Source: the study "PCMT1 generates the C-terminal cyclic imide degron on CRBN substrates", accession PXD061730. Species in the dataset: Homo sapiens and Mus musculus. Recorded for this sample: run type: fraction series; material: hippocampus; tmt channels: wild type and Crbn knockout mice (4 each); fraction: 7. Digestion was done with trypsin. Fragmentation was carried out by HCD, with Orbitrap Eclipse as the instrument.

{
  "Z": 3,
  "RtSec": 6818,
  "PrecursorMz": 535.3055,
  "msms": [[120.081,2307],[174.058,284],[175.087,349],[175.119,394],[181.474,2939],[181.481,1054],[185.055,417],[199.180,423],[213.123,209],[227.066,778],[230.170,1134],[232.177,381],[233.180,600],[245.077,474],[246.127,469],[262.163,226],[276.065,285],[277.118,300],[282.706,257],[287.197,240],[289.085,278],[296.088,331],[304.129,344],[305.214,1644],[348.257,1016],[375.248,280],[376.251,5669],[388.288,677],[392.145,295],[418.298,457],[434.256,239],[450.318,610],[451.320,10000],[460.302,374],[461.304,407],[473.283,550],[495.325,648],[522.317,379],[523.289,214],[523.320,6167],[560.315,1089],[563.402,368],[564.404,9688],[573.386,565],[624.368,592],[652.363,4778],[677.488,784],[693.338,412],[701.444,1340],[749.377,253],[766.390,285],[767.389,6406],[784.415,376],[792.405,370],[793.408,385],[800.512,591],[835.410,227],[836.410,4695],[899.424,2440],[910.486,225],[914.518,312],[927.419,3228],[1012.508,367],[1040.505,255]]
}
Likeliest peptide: [TMTpro]-AFEDC[Carbamidomethyl]ILK[TMTpro] [99%]
Mods: a TMTpro tag on the N-terminus, carbamidomethylation on C5 and a TMTpro tag on K8
Formula: C60[13C]14H120N12[15N]4O20S
Theoretical neutral mass: 1602.8937 Da
Precursor error: +0.6 ppm
Backbone bonds with an ion: 7 of 7
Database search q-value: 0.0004
Observed mass: 1602.895 Da
Annotation:
y1	451.320
y2	564.404
y2++	282.706
y3	677.488
b1	376.251
b2	523.320
b3	652.363
b4	767.389
b5	927.419
b6	1040.505
b4-H2O	749.377
a1	348.257
a2	495.325
a3	624.368
a5	899.424
a6	1012.508
internal-ED-H2O	227.066
internal-ED	245.077
internal-DC[Carbamidomethyl]	276.065
internal-FE	277.118
internal-FED	392.145
immonium F	120.081
cleaved tag	305.214